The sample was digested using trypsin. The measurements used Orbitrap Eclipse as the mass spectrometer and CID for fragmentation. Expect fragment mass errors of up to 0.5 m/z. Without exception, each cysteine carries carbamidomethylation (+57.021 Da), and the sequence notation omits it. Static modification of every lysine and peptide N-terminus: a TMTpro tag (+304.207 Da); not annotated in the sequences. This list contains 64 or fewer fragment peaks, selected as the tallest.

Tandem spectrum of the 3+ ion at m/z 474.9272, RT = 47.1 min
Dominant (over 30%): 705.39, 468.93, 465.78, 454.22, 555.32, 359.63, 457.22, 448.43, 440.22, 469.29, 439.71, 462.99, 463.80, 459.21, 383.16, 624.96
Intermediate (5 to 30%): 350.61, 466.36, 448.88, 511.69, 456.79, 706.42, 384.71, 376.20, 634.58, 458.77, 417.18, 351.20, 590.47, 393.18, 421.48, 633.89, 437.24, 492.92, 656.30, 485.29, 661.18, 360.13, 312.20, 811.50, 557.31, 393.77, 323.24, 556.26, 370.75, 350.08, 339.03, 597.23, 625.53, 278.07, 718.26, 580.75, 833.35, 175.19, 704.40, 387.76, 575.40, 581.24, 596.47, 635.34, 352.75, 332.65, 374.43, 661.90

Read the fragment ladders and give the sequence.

The precursor has m/z 474.9272 and charge 3+, which gives a neutral mass of 1421.760 Da.

Take water plus a proton (19.018) as the start and read the y series from the C-terminus:
y1 175.19: +156.17 = R
y2 312.20: +137.01 = H
y3 383.16: +70.96 = A
y4 454.22: +71.06 = A
y5 555.32: +101.10 = T
y6 718.26: +162.94 = Y
y7 833.35: +115.09 = D
From the final y ion to the full peptide (MH+): 589.42 = perhaps E + R, or V + W, after taking off the terminal +304.21 (order unknown)

b ladder, read from the N-terminal end, beginning with a proton (1.007):
b1 376.20: +375.19 = A with the terminal +304.21
b? 705.39: +329.19 = an unassigned stretch

Joining the ladders at b 376.20 and y 833.35: 214.22 = perhaps D + V, or L/I + T (order unknown)

Combined: A[214.22]DYTAAHR. These steps give only the mass of each gap.

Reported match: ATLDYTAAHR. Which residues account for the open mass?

214.22 Da is TL, whose residues add up to 214.132.
Total: 1421.759 Da calculated, 1421.760 Da from the precursor.

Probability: 99%
Fragment matches:
b4 705.39
parent-H2O(3+) 468.93
y4 454.22
y5 555.32
y6(2+) 359.63
y3 383.16
b9(2+) 624.96
b4 13C 706.42
b1 376.20
y7(2+) 417.18
y4-NH3 437.24
b6(2+) 485.29
y2 312.20
y5(2+) 278.07
y6 718.26
y7 833.35
y1 175.19